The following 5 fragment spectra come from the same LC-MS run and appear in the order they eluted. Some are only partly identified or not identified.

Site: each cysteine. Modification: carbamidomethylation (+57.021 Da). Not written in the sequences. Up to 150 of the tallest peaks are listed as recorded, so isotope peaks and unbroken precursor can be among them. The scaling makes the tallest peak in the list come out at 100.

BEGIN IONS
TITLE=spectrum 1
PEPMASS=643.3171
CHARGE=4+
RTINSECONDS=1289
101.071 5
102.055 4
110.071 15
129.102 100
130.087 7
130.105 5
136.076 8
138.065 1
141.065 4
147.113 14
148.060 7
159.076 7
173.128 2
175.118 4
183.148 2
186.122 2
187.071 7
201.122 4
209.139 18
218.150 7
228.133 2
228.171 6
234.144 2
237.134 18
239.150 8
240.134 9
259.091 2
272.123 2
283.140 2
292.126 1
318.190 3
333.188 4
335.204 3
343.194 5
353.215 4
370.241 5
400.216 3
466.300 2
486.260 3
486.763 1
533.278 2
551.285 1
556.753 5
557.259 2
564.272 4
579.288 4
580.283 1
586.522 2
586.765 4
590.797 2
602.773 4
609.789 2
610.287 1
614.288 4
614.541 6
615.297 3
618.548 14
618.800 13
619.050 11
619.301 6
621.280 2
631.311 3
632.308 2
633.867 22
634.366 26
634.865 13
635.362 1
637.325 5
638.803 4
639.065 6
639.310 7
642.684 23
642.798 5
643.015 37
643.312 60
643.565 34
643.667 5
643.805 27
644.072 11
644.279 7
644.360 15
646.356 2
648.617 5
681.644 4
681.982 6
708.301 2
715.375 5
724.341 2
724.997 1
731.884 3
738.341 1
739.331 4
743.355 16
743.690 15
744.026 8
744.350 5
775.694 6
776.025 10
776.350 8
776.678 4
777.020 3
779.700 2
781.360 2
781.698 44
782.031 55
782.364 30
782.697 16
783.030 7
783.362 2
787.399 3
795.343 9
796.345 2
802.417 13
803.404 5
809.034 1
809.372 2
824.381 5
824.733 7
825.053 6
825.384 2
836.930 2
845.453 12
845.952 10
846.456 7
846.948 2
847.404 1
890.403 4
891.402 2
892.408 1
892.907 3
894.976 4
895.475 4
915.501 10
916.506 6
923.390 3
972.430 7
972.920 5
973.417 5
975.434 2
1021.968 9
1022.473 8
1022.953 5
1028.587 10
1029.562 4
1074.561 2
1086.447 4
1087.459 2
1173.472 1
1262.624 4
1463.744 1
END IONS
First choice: VKDGKVCVSAERENRYDCLGSK
Certainty: secure
Modified residues: only the fixed ones | Share of listed intensity explained: 48% | Backbone bonds with an ion: 13 of 21 | Order not shown by the fragments: V8-R12, N14-Y16, C18-G20
Labelled peaks: Imm-E = 102.055, y(1)-H2O = 129.102, y(1)-NH3 = 130.087, y(1)-H2O 13C = 130.105, Imm-Y = 136.076, y(1) = 147.113, b(2) = 228.171, y(2) = 234.144, b(3) = 343.194, b(4) = 400.216, y(9)++ = 556.753, y(9)++ 13C = 557.259, y(5) = 564.272, y(20)++++ = 586.522, y(21)++++ = 618.548, y(21)++++ 13C = 618.800, y(21)++++ 13C2 = 619.050, y(21)++++ 13C3 = 619.301, y(10)++ = 621.280, b(16)+++ = 631.311, precursor-H2O++++ = 638.803, precursor-NH3++++ = 639.065, precursor-NH3++++ 13C = 639.310, precursor++++ = 643.312, precursor++++ 13C = 643.565, y(16)+++ = 648.617, y(17)+++ = 681.644, y(17)+++ 13C = 681.982, y(18)+++ = 724.341, y(19)+++ = 743.355, y(19)+++ 13C = 743.690, y(19)+++ 13C2 = 744.026, b(20)+++ = 779.700, y(20)+++ = 781.698, y(20)+++ 13C = 782.031, y(20)+++ 13C2 = 782.364, y(20)+++ 13C3 = 782.697, b(7) = 787.399, y(21)+++ = 824.381, y(16)++ = 972.430, y(17)++ = 1021.968, y(17)++ 13C = 1022.473

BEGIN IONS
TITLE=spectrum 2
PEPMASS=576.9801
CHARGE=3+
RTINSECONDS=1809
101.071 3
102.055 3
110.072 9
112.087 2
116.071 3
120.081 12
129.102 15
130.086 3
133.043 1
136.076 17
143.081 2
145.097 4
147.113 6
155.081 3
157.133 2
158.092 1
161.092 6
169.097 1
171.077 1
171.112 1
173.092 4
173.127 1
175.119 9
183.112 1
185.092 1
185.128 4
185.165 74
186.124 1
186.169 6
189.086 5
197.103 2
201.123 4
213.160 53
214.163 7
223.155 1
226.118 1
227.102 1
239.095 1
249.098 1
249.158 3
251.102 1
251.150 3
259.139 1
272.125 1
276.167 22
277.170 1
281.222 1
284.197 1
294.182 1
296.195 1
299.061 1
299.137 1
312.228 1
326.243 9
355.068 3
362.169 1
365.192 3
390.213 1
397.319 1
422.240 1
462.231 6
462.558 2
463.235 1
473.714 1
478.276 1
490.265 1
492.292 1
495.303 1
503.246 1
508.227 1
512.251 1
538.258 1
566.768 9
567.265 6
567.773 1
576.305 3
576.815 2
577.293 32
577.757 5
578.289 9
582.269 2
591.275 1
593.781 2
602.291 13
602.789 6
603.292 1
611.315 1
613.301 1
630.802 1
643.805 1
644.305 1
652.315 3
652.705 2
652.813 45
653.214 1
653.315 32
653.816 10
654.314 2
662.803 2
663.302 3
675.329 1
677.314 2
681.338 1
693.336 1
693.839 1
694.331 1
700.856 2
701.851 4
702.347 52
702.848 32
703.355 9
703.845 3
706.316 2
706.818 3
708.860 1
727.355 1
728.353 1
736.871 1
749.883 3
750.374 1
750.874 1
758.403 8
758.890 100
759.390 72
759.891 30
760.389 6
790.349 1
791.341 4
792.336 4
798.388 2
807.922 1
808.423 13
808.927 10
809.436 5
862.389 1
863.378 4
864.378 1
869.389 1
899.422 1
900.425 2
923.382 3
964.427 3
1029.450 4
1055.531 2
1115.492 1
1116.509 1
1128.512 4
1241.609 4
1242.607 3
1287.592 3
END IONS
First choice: IVIVTAGARQ[+0.9840]QEGETR
Certainty: uncertain
Alternatives: IVIVTAGARQQ[+0.9840]EGETR - uncertain
Labelled peaks under the best match: Imm-Q = 101.071, Imm-E = 102.055, Imm-R-NH3 = 112.087, internal TA-CO = 145.097, internal TA-H2O = 155.081, y(1)-NH3 = 158.092, internal TA = 173.092, internal VT-CO = 173.127, y(1) = 175.119, internal VT-H2O = 183.112, a(2) = 185.165, a(2) 13C = 186.169, internal VT = 201.123, b(2) = 213.160, b(2) 13C = 214.163, y(2)-NH3 = 259.139, y(2) = 276.167, y(2) 13C = 277.170, internal VIV = 312.228, b(3) = 326.243, y(4) = 462.231, y(4) 13C = 463.235, y(9)++ = 538.258, y(10)++ = 566.768, y(10)++ 13C = 567.265, y(5) = 591.275, y(11)-NH3++ = 593.781, y(11)++ = 602.291, y(11)++ 13C = 602.789, y(11)++ 13C2 = 603.292, y(12)-H2O++ = 643.805, y(12)-NH3++ = 644.305, y(12)++ = 652.813, y(12)++ 13C = 653.315, y(12)++ 13C2 = 653.816, y(12)++ 13C3 = 654.314, y(13)-H2O++ = 693.336, y(13)-NH3++ = 693.839, y(13)++ = 702.347, y(13)++ 13C = 702.848, y(13)++ 13C2 = 703.355, y(14)-H2O++ = 749.883, y(14)-NH3++ = 750.374, y(14)-NH3++ 13C = 750.874, y(14)++ = 758.890, y(14)++ 13C = 759.390, y(14)++ 13C2 = 759.891, y(14)++ 13C3 = 760.389, y(15)++ = 808.423, y(15)++ 13C = 808.927, y(15)++ 13C2 = 809.436, y(12)-NH3 = 1287.592

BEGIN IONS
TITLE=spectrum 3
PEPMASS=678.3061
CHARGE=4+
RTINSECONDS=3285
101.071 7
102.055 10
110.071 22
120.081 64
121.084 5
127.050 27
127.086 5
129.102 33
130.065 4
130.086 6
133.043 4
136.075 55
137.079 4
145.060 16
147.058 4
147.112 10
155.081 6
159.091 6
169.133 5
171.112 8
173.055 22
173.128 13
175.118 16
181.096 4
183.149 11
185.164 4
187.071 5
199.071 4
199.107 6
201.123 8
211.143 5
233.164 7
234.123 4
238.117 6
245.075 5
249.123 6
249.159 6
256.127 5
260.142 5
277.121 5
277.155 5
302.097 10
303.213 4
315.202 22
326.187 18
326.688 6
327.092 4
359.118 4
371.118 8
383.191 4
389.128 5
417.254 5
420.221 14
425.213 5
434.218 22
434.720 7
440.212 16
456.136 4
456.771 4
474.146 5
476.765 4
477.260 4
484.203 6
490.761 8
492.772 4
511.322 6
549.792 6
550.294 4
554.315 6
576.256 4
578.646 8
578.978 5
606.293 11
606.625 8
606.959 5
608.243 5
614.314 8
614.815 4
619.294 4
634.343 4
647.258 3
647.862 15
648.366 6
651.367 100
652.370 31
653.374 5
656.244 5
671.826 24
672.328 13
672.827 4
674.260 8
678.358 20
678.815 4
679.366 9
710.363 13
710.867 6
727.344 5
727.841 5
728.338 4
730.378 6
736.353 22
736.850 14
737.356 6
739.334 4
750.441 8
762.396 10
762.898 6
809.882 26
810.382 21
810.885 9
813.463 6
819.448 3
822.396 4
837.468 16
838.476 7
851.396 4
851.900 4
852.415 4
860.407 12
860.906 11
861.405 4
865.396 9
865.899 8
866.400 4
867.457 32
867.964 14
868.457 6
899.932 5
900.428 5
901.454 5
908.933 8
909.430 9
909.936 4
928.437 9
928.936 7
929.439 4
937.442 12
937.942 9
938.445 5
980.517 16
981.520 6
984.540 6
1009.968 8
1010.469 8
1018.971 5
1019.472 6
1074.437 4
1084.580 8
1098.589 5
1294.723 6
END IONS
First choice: GDN[+0.9840]GESIYGPTFEDENFSVPHNKR
Certainty: secure
Modified residues: deamidation on N3 | Share of listed intensity explained: 63% | Backbone bonds with an ion: 19 of 23 | Order not shown by the fragments: G1-D2, N3-E5, S6-I7
Labelled peaks: Imm-E = 102.055, Imm-H = 110.071, Imm-F = 120.081, Imm-F 13C = 121.084, internal GP-CO = 127.086, Imm-Y = 136.075, Imm-Y 13C = 137.079, a(2) = 145.060, internal GP = 155.081, internal PT-CO = 171.112, b(2) = 173.055, internal SI-CO = 173.128, y(1) = 175.118, internal PT-H2O = 181.096, internal GE = 187.071, internal PT = 199.107, internal SI = 201.123, internal GPT-H2O = 238.117, internal ED = 245.075, internal TF = 249.123, internal IY-CO = 249.159, internal GPT = 256.127, internal IY = 277.155, internal N[+0.9840]GE = 302.097, y(2) = 303.213, y(5)++ = 326.187, y(5)++ 13C = 326.688, b(4)-H2O = 327.092, internal DEN = 359.118, internal N[+0.9840]GES = 389.128, y(3) = 417.254, b(5)-H2O = 456.136, b(5) = 474.146, y(8)++ = 492.772, y(9)++ = 549.792, y(9)++ 13C = 550.294, y(4) = 554.315, y(15)+++ = 606.293, y(15)+++ 13C = 606.625, y(15)+++ 13C2 = 606.959, y(10)++ = 614.314, y(10)++ 13C = 614.815, y(5)-NH3 = 634.343, y(5) = 651.367, y(5) 13C = 652.370, y(5) 13C2 = 653.374, b(7)-H2O = 656.244, y(11)++ = 671.826, y(11)++ 13C = 672.328, y(11)++ 13C2 = 672.827, b(7) = 674.260, y(12)-H2O++ = 727.344, y(12)-H2O++ 13C = 727.841, y(12)-H2O++ 13C2 = 728.338, y(12)++ = 736.353, y(12)++ 13C = 736.850, y(12)++ 13C2 = 737.356, y(6) = 750.441, y(13)++ = 809.882, y(13)++ 13C = 810.382, y(13)++ 13C2 = 810.885, y(7) = 837.468, y(7) 13C = 838.476, y(14)-H2O++ = 851.396, y(14)-H2O++ 13C = 851.900, y(14)++ = 860.407, y(14)++ 13C = 860.906, y(14)++ 13C2 = 861.405, y(15)-H2O++ = 899.932, y(15)-H2O++ 13C = 900.428, y(15)++ = 908.933, y(15)++ 13C = 909.430, y(15)++ 13C2 = 909.936, y(16)-H2O++ = 928.437, y(16)-H2O++ 13C = 928.936, y(16)-H2O++ 13C2 = 929.439, y(16)++ = 937.442, y(16)++ 13C = 937.942, y(16)++ 13C2 = 938.445, y(8) = 984.540, y(17)-H2O++ = 1009.968, y(17)-H2O++ 13C = 1010.469, y(17)++ = 1018.971, y(17)++ 13C = 1019.472, b(11)-H2O = 1074.437

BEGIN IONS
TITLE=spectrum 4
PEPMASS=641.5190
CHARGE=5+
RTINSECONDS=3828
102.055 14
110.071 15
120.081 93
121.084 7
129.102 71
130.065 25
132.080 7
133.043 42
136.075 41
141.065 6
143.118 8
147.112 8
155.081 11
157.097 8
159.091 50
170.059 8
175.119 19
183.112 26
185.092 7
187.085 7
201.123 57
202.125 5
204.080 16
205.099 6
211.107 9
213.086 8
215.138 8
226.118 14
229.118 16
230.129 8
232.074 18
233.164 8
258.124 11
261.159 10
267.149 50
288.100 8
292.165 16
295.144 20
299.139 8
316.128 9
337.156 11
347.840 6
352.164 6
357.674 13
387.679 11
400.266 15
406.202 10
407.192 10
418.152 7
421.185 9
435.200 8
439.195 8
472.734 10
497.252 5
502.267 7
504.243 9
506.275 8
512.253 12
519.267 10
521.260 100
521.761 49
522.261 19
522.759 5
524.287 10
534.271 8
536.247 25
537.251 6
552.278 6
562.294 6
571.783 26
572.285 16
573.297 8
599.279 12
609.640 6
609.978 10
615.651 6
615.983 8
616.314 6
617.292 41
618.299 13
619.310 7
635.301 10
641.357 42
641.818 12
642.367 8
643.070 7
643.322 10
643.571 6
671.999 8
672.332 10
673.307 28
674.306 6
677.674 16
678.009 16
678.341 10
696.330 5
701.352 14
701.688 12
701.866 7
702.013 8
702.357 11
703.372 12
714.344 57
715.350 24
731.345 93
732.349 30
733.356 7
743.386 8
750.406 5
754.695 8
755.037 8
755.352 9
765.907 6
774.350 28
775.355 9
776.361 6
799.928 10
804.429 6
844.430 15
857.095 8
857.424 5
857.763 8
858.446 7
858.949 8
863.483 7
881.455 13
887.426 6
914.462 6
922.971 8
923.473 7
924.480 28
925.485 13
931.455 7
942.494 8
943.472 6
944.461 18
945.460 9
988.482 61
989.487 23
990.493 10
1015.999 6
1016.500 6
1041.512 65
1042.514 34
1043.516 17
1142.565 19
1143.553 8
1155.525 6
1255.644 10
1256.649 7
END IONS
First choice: EVYKDPPLCAWEANKFLTPGLTHTMER
Certainty: secure
Modified residues: only the fixed ones | Share of listed intensity explained: 63% | Backbone bonds with an ion: 19 of 26 | Order not shown by the fragments: E1-V2, Y3-D5, P6-L8, A13-N14, M25-E26
Labelled peaks: a(1) = 102.055, Imm-H = 110.071, Imm-F = 120.081, Imm-F 13C = 121.084, Imm-C(cam) = 133.043, Imm-Y = 136.075, internal PG = 155.081, Imm-W = 159.091, y(1) = 175.119, internal DP-CO = 185.092, a(2) = 201.123, a(2) 13C = 202.125, internal CA-CO = 204.080, b(2)-H2O = 211.107, internal DP = 213.086, internal LT = 215.138, b(2) = 229.118, internal AW-CO = 230.129, internal CA = 232.074, internal FL-CO = 233.164, internal AW = 258.124, internal FL = 261.159, internal YK = 292.165, internal WE = 316.128, y(5)++ = 337.156, y(9)+++ = 347.840, b(6)-H2O++ = 357.674, y(6)++ = 387.679, b(7)-H2O++ = 406.202, internal YKD = 407.192, internal CAW = 418.152, y(3) = 435.200, y(8)++ = 472.734, b(4)-H2O = 502.267, internal YKDP = 504.243, y(9)-H2O++ = 512.253, y(9)++ = 521.260, y(9)++ 13C = 521.761, y(9)++ 13C2 = 522.261, y(9)++ 13C3 = 522.759, y(4) = 536.247, y(4) 13C = 537.251, y(10)++ = 571.783, y(10)++ 13C = 572.285, y(16)+++ = 615.651, y(16)+++ 13C = 615.983, y(16)+++ 13C2 = 616.314, b(5)-H2O = 617.292, b(5)-H2O 13C = 618.299, b(5) = 635.301, y(5) = 673.307, y(5) 13C = 674.306, y(17)+++ = 677.674, y(17)+++ 13C = 678.009, y(17)+++ 13C2 = 678.341, y(18)+++ = 701.352, y(18)+++ 13C = 701.688, y(12)++ = 701.866, b(6)-H2O = 714.344, b(6)-H2O 13C = 715.350, y(19)+++ = 754.695, y(13)++ = 765.907, y(6) = 774.350, y(6) 13C = 775.355, y(6) 13C2 = 776.361, b(22)+++ = 844.430, y(22)+++ = 857.095, y(22)+++ 13C = 857.424, y(22)+++ 13C2 = 857.763, y(15)++ = 858.446, y(15)++ 13C = 858.949, y(7) = 887.426, y(16)++ = 922.971, y(16)++ 13C = 923.473, b(8)-H2O = 924.480, b(8)-H2O 13C = 925.485, b(8) = 942.494, y(8) = 944.461, y(8) 13C = 945.460, y(17)++ = 1015.999, y(17)++ 13C = 1016.500, y(9) = 1041.512, y(9) 13C = 1042.514, y(9) 13C2 = 1043.516, y(10) = 1142.565, y(11) = 1255.644, y(11) 13C = 1256.649

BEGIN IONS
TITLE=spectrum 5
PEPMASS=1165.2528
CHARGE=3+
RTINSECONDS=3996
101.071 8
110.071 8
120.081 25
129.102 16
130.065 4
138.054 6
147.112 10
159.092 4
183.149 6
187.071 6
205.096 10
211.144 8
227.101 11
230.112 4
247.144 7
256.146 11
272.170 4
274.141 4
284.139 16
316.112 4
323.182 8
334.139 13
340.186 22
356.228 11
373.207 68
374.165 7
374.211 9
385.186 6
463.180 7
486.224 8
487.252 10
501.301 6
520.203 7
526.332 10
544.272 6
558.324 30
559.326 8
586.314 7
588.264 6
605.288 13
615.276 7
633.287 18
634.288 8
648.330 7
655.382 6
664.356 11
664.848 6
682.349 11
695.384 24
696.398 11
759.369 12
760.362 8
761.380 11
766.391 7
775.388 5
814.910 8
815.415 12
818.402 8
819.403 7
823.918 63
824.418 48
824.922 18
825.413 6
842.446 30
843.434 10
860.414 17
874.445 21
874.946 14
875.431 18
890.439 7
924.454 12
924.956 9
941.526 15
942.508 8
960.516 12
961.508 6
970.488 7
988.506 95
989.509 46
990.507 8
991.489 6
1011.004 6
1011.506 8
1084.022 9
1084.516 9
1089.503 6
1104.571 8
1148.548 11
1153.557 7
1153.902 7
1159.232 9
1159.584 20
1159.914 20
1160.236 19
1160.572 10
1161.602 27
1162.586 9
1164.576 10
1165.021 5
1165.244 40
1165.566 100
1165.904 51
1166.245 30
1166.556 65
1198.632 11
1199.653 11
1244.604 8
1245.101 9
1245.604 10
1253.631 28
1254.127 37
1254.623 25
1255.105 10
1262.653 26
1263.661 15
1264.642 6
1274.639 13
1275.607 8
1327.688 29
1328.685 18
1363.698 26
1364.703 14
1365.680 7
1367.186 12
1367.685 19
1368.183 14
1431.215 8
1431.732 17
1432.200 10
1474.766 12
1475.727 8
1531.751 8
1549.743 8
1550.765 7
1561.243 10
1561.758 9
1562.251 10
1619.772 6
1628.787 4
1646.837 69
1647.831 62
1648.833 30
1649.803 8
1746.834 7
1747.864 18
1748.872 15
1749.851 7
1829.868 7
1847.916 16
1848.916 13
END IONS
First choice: FGEEGLKGGIPLEFGSQTPWTTGYVFHGKPEK
Certainty: secure
Modified residues: none | Share of listed intensity explained: 71% | Backbone bonds with an ion: 27 of 31 | Order not shown by the fragments: F1-G2, P11-L12, S16-Q17, P30-E31
Labelled peaks: Imm-Q = 101.071, Imm-H = 110.071, Imm-F = 120.081, y(1)-H2O = 129.102, y(1) = 147.112, Imm-W = 159.092, internal IP-CO = 183.149, internal GE = 187.071, b(2) = 205.096, internal IP = 211.144, internal PE = 227.101, internal QT = 230.112, internal VF = 247.144, internal PW-CO = 256.146, internal PW = 284.139, internal GEE = 316.112, internal HGK = 323.182, b(3) = 334.139, internal PLE = 340.186, internal GLKG = 356.228, y(3) = 373.207, internal GSQT = 374.165, y(3) 13C = 374.211, internal TPW = 385.186, b(4) = 463.180, internal PLEF = 487.252, y(4) = 501.301, b(5) = 520.203, y(9)-NH3++ = 544.272, y(5) = 558.324, y(5) 13C = 559.326, a(6) = 605.288, b(6)-H2O = 615.276, b(6) = 633.287, b(6) 13C = 634.288, b(13)++ = 664.356, y(12)++ = 682.349, y(6) = 695.384, b(7) = 761.380, b(15)++ = 766.391, y(13)++ = 775.388, y(14)-H2O++ = 814.910, y(14)-NH3++ = 815.415, b(8) = 818.402, b(8) 13C = 819.403, y(14)++ = 823.918, y(14)++ 13C = 824.418, y(14)++ 13C2 = 824.922, y(7) = 842.446, y(15)++ = 874.445, y(15)++ 13C = 874.946, b(9) = 875.431, b(18)++ = 924.454, b(18)++ 13C = 924.956, y(8) = 941.526, a(10) = 960.516, b(10)-H2O = 970.488, b(10) = 988.506, b(10) 13C = 989.509, b(10) 13C2 = 990.507, y(19)++ = 1084.022, y(19)++ 13C = 1084.516, y(9) = 1104.571, y(20)++ = 1148.548, precursor-H2O+++ = 1159.232, precursor-NH3+++ = 1159.584, precursor-NH3+++ 13C = 1159.914, y(10) = 1161.602, precursor+++ = 1165.244, b(12) = 1198.632, y(22)-H2O++ = 1244.604, y(22)-H2O++ 13C = 1245.101, y(22)-H2O++ 13C2 = 1245.604, y(22)++ = 1253.631, y(22)++ 13C = 1254.127, y(22)++ 13C2 = 1254.623, y(11) = 1262.653, y(11) 13C = 1263.661, b(13) = 1327.688, b(13) 13C = 1328.685, y(12) = 1363.698, y(12) 13C = 1364.703, y(25)++ = 1367.186, y(25)++ 13C = 1367.685, y(25)++ 13C2 = 1368.183, y(26)++ = 1431.215, b(14) = 1474.766, b(15) = 1531.751, y(14) = 1646.837, y(14) 13C = 1647.831, y(14) 13C2 = 1648.833, y(15) = 1747.864, y(15) 13C = 1748.872, b(18) = 1847.916, b(18) 13C = 1848.916

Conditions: The sample originates from Homo sapiens. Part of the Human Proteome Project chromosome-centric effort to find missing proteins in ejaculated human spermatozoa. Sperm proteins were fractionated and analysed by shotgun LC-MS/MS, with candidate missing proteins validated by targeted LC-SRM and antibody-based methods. Enzymatic digestion was performed using trypsin. MS/MS fragmentation: HCD.